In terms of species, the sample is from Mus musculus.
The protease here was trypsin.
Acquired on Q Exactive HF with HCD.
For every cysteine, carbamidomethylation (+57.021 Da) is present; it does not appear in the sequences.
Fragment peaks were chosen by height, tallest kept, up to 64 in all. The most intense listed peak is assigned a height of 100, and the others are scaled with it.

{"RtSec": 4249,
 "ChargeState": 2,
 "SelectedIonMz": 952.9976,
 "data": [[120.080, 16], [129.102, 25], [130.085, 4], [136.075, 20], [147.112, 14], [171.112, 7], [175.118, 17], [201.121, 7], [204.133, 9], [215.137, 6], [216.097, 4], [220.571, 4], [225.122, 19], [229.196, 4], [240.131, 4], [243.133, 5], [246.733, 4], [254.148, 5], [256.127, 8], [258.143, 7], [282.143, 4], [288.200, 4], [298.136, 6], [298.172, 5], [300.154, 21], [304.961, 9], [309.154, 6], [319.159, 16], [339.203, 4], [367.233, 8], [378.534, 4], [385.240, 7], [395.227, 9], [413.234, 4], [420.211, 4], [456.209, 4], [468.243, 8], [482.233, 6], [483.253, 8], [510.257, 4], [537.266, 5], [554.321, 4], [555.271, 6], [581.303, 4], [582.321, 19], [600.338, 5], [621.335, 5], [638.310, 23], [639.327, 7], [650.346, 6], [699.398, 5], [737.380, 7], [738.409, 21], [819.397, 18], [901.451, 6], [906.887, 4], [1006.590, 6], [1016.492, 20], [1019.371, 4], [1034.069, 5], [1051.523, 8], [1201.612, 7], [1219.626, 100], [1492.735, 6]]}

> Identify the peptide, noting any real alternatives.
ELGLSSVPASGGLVGVYN(+0.98)GK
Reliability: 0.99

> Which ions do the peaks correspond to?
y1 at 147.112; y2 at 204.133; y3 at 319.159; y6 at 638.310; y7 at 737.380; y11 at 1051.523; y13 at 1219.626; y16 at 1492.735; b2 at 243.133; b3 at 300.154; b4 at 413.234; y1-H2O at 129.102; y1-NH3 at 130.085; y13-H2O at 1201.612; b2-H2O at 225.122; b3-H2O at 282.143; b4-H2O at 395.227; a2 at 215.137; a4 at 385.240; internal LG at 171.112; internal LS at 201.121; internal ASG at 216.097; internal GLS-H2O at 240.131; internal PAS at 256.127; internal GLS at 258.143; internal PASGGL at 483.253; immonium Y at 136.075

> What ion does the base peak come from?
m/z 1219.626 is due to y13, that is, the last 13 residues (PASGGLVGVYNGK), charge 1+.

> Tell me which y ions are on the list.
y1, y2, y3, y6, y7, y11, y13 and y16.

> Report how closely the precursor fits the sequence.
The error is -4.4 ppm, given a calculated m/z of 953.0018.

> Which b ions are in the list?
b2, b3 and b4.